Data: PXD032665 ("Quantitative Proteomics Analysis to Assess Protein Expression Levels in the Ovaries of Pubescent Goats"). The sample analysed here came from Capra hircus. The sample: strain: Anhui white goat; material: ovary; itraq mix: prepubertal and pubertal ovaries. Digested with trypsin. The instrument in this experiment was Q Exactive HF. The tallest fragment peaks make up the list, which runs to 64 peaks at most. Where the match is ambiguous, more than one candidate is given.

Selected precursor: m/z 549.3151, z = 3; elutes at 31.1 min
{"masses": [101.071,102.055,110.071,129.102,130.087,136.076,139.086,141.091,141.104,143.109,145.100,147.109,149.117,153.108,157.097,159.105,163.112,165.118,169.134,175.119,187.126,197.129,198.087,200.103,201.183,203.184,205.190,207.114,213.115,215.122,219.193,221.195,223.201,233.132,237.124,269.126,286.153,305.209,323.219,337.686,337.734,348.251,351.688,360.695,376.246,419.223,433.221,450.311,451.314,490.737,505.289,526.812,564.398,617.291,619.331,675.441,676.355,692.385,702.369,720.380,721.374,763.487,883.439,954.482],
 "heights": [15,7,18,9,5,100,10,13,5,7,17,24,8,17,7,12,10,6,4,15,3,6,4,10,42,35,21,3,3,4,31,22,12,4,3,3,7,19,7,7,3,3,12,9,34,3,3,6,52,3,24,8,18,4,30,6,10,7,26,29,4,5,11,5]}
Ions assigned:
y1: 451.31
y2: 564.40
y4: 763.49
b1: 376.25
b2: 505.29
b3: 619.33
b4: 720.38
b5: 883.44
b6: 954.48
b4-H2O: 702.37
a1: 348.25
a4: 692.39
immonium Q: 101.07
immonium E: 102.06
immonium Y: 136.08
tag ion: 305.21
Candidate sequences:
- [iTRAQ8plex]-AENTYAQIK[iTRAQ8plex] (99%)
PTMs: an iTRAQ 8-plex tag on the N-terminus and an iTRAQ 8-plex tag on K9
Molecular formula: C59[13C]14H120N18[15N]2O22
Mass error: -3.7 ppm
Explained intensity: 44%
Bonds covered: 8 of 8
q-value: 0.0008
Order taken from the database: none